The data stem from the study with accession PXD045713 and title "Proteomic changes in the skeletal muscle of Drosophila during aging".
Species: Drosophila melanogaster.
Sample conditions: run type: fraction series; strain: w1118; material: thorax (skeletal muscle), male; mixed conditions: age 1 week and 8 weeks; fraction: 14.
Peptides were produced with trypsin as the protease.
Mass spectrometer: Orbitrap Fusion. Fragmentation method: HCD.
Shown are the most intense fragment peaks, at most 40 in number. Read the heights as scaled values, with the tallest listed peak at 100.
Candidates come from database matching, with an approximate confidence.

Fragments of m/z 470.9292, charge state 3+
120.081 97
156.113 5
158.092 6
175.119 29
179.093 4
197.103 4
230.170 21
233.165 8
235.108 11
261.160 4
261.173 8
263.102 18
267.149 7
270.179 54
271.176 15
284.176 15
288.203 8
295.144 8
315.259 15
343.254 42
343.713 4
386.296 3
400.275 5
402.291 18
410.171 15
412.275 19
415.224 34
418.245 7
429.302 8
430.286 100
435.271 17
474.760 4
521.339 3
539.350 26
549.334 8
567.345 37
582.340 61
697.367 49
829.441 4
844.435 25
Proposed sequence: [TMT6plex]-LSHFDFFIR
ID confidence: 99%
Mods: a TMT 6/10/11-plex tag on the N-terminus | Elemental formula: C66[13C]4H100N15[15N]O15 | Calculated monoisotopic mass: 1409.7659 Da | Precursor mass error: -0.1 ppm | Matched intensity: 88% | Cleavages seen: 8 of 8 | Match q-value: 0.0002 | Taxon: Drosophila melanogaster | Order not shown by the fragments: none
Interpreted peaks:
120.081 97 imm. F
156.113 5 n/a
158.092 6 y1-NH3
175.119 29 y1
179.093 4 n/a
197.103 4 n/a
230.170 21 whole tag
233.165 8 FI-CO internal
235.108 11 FD-CO internal
261.160 4 FI internal
261.173 8 n/a
263.102 18 FD internal
267.149 7 FF-CO internal
270.179 54 n/a
271.176 15 y2-NH3
284.176 15 b3++
288.203 8 y2
295.144 8 FF internal
315.259 15 a1
343.254 42 b1
343.713 4 n/a
386.296 3 n/a
400.275 5 n/a
402.291 18 a2
410.171 15 FDF internal
412.275 19 b2-H2O
415.224 34 b5++
418.245 7 y3-NH3
429.302 8 n/a
430.286 100 b2
435.271 17 y3
474.760 4 n/a
521.339 3 n/a
539.350 26 a3
549.334 8 b3-H2O
567.345 37 b3
582.340 61 y4
697.367 49 y5
829.441 4 b5
844.435 25 y6